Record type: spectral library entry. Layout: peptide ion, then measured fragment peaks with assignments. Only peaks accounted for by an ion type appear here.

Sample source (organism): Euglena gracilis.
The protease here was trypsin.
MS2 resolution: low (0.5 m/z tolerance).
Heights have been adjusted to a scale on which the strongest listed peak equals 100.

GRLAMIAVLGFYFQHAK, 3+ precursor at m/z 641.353
242.11 9 y4 2+
310.16 10 b3-NH3
355.18 14 y3
406.72 10 b8 2+
470.70 11 y7 2+
501.29 10 a5
529.26 15 b5
614.35 19 a6
630.32 36 y5
685.39 15 a7
713.39 82 b7
793.37 15 y6
812.46 100 b8
940.45 20 y7
941.45 11 y7 isotope
982.61 9 b10
997.47 22 y8
998.50 9 y8 isotope
1111.60 11 b11-H2O
Conf.: near certain

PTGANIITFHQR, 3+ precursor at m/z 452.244
256.10 4 b3
303.15 6 y2
327.13 4 b4
422.17 3 y3-H2O
424.15 11 b5-NH3
440.21 28 y3
441.18 39 b5
536.26 4 b6-H2O
537.24 10 b6-NH3
554.27 25 b6
555.27 4 b6 isotope
578.78 6 y10 2+
587.28 30 y4
629.31 5 y11 2+
671.30 9 y5-NH3
688.33 100 y5
801.42 47 y6
802.42 21 y6 isotope
914.50 4 y7
Conf.: near certain

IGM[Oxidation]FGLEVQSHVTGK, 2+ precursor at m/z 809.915
204.10 16 y2
305.15 62 y3
318.11 66 b3
387.24 20 y4-NH3
404.22 39 y4
465.18 28 b4
522.21 63 b5
541.28 48 y5
628.31 41 y6
724.84 64 y13 2+
753.85 72 y14 2+
756.38 77 y7
757.38 31 y7 isotope
764.34 51 b7
765.34 14 b7 isotope
800.88 17 precursor-H2O 2+
855.45 100 y8
967.48 13 y9-NH3
984.50 83 y9
985.50 52 y9 isotope
991.47 12 b9
1154.61 76 y11
1155.61 42 y11 isotope
1301.70 13 y12
Conf.: near certain